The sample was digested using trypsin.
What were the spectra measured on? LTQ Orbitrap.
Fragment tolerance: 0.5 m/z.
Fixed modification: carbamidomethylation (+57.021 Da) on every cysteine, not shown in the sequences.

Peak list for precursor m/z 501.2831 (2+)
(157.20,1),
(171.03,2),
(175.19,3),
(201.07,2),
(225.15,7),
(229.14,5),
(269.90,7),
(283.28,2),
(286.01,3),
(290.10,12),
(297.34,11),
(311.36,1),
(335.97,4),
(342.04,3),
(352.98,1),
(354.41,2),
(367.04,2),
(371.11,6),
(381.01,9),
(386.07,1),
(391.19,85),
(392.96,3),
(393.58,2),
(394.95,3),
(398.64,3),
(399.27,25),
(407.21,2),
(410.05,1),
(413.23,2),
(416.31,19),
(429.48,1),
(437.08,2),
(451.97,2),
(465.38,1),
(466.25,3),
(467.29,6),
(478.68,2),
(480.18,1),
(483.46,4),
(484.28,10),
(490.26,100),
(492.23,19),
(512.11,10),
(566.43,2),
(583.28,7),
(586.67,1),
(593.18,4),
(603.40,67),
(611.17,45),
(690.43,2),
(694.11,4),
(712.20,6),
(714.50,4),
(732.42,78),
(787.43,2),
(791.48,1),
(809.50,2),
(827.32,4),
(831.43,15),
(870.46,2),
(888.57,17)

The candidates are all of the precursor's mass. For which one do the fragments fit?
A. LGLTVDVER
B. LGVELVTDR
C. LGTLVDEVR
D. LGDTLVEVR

B fits best.

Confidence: 99%
Ions assigned:
  175.19 y1
  290.10 y2
  391.19 y3
  490.26 y4
  603.40 y5
  732.42 y6
  831.43 y7
  416.31 y7++
  888.57 y8
  171.03 b2
  399.27 b4
  512.11 b5
  611.17 b6
  712.20 b7
  827.32 b8
  381.01 b4-H2O
  484.28 a5
  492.23 prec-H2O++